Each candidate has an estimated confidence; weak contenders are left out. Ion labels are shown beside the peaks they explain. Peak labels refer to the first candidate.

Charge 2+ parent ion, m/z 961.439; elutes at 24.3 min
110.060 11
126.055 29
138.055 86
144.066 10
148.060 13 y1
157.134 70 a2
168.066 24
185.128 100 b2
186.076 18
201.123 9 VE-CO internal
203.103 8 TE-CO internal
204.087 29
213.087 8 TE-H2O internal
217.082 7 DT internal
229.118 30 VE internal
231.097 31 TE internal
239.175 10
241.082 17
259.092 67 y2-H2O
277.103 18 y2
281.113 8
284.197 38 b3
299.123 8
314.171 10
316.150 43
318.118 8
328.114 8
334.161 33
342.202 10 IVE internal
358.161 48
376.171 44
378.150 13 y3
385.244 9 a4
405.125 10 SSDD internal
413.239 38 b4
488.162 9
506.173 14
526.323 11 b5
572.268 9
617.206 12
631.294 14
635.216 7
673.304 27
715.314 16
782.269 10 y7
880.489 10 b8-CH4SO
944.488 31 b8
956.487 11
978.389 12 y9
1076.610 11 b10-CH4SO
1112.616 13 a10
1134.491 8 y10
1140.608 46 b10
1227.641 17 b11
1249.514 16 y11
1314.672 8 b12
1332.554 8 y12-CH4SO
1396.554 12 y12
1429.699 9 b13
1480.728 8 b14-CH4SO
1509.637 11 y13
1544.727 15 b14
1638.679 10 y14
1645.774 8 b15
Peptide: AIVELM(ox)DRPVSSDDTEE
Estimated probability: 99%
Monoisotopic mass: 1920.8623 Da
Share of listed intensity explained: 57%
Backbone bonds with an ion: 14 of 16
From protein: Large ribosomal subunit protein bL17 (rplQ, Q5ZYL7)
Termini: one end was not made by the enzyme
Order not shown by the fragments: A1-I2, P9-V10

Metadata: Organism of origin: Legionella pneumophila. The protease here was trypsin. For these measurements the instrument was Q Exactive and fragmentation was done by HCD.